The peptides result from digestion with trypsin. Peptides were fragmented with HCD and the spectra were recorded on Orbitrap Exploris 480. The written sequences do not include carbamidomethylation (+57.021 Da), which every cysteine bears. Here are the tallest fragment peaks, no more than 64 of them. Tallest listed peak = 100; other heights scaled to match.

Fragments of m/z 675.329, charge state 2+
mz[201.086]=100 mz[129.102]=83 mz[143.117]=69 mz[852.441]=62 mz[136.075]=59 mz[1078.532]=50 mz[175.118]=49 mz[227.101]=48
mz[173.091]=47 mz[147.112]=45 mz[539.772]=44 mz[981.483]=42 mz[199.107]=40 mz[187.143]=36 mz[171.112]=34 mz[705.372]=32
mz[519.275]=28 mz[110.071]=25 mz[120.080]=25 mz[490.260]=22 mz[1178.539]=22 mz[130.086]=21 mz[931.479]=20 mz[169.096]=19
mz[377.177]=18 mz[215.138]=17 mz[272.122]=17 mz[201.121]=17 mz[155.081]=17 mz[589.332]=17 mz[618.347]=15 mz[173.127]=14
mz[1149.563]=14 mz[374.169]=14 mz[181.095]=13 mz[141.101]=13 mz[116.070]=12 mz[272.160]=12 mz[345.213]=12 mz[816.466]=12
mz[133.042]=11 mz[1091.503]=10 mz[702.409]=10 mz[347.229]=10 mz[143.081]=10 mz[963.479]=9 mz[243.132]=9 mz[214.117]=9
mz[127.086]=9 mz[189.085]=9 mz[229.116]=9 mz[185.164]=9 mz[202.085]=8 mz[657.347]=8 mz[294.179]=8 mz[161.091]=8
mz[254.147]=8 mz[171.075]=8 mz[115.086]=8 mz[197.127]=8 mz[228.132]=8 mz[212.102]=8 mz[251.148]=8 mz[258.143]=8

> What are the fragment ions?
201.086  b2
129.102  y1-H2O
852.441  y8
1078.532  y10
173.091  a2
147.112  y1
539.772  y10²⁺
981.483  y9
705.372  y7
519.275  y5
120.080  immonium F
130.086  y1-NH3
272.122  b3
618.347  y6
1149.563  y11
374.169  PEF internal
347.229  y3
963.479  y9-H2O

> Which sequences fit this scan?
{"AEAPEFSVGDTVK": "99%"}

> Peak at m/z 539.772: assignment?
It is y10²⁺ at m/z 539.772: the last 10 residues (PEFSVGDTVK), charge 2+.

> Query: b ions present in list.
b2 and b3.

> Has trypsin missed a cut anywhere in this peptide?
No missed cleavages.

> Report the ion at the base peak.
m/z 201.086, ion b2, the first 2 residues (AE), charge 1+.